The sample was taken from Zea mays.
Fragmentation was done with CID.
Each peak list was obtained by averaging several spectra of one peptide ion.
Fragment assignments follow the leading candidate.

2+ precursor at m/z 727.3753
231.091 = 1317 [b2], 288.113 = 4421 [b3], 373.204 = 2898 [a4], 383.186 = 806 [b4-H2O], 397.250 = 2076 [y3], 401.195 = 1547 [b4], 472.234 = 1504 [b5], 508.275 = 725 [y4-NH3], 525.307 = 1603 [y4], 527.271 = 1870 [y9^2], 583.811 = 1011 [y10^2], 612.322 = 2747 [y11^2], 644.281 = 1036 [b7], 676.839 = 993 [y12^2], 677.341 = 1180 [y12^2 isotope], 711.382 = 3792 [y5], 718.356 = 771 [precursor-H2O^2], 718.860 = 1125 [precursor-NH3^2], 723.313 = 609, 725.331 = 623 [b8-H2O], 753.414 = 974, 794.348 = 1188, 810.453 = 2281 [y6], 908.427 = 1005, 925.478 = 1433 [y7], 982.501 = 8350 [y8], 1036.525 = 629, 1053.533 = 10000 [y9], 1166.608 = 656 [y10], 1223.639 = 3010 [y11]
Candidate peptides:
1. TEGIAGDVWQHLK	very strong
Modifications: none; Elemental formula: C65H100N18O20; Monoisotopic mass: 1452.7361 Da; Matched intensity: 93%; Stretches of unproven order: H11-K13